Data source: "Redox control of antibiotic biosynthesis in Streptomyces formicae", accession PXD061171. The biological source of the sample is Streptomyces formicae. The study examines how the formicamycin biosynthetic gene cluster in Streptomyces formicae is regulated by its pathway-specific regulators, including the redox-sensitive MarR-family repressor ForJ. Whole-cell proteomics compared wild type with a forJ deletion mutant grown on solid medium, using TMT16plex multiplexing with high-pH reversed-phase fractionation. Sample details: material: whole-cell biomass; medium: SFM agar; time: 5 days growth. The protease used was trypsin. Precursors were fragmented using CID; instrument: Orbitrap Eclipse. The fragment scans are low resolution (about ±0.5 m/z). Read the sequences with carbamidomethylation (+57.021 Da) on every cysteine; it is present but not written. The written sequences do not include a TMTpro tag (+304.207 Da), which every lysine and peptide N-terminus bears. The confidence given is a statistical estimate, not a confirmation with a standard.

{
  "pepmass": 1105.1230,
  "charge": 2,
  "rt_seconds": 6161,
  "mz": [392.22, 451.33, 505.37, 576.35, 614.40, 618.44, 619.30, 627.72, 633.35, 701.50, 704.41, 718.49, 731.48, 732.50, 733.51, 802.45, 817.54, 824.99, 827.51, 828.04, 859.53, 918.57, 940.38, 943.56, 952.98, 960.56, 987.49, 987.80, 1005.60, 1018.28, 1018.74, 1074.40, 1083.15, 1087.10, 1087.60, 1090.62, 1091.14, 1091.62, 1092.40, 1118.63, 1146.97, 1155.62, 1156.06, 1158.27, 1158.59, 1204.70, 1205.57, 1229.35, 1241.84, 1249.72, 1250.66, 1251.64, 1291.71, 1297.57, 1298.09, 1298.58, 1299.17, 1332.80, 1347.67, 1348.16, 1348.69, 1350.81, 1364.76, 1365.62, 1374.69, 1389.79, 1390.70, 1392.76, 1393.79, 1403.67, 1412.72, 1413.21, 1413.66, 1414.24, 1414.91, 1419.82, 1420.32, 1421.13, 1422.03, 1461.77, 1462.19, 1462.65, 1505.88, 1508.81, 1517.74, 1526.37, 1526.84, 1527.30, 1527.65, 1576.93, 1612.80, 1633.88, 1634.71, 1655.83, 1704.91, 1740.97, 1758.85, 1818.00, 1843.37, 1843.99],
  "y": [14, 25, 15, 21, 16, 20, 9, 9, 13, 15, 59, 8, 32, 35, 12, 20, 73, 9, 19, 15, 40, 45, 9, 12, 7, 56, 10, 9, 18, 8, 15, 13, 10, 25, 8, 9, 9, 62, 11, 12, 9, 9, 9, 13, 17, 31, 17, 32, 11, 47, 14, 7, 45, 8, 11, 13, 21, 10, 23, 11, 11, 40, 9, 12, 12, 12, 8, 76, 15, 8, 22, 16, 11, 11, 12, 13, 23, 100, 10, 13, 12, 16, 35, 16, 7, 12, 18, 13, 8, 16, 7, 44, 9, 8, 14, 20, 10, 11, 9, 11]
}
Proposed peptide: SLAGAITSLMTGTSYK
Reliability: 0.99
Modifications: only the fixed ones; Formula: C85[13C]14H167N19[15N]4O30S; Calculated mass: 2208.2321 Da; Precursor mass error: -0.3 ppm; Bonds covered: 15 of 15; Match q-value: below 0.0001; From protein: Vitamin B12-dependent ribonucleotide reductase (KY5_5933, A0A291QGW1); Measured neutral mass: 2208.231 Da
Interpreted peaks:
| m/z | ion |
|---|---|
| 392.22 | b1 |
| 451.33 | y1 |
| 505.37 | b2 |
| 576.35 | b3 |
| 614.40 | y2 |
| 633.35 | b4 |
| 701.50 | y3 |
| 704.41 | b5 |
| 802.45 | y4 |
| 817.54 | b6 |
| 859.53 | y5 |
| 918.57 | b7 |
| 943.56 | y6-NH3 |
| 960.56 | y6 |
| 1005.60 | b8 |
| 1091.62 | y7 |
| 1118.63 | b9 |
| 1204.70 | y8 |
| 1205.57 | y8 13C |
| 1249.72 | b10 |
| 1250.66 | b10 13C |
| 1291.71 | y9 |
| 1332.80 | b11-H2O |
| 1350.81 | b11 |
| 1389.79 | b12-H2O |
| 1390.70 | b12-H2O 13C |
| 1392.76 | y10 |
| 1393.79 | y10 13C |
| 1505.88 | y11 |
| 1508.81 | b13 |
| 1576.93 | y12 |
| 1633.88 | y13 |
| 1634.71 | y13 13C |
| 1704.91 | y14 |
| 1740.97 | b15-H2O |
| 1758.85 | b15 |
| 1818.00 | y15 |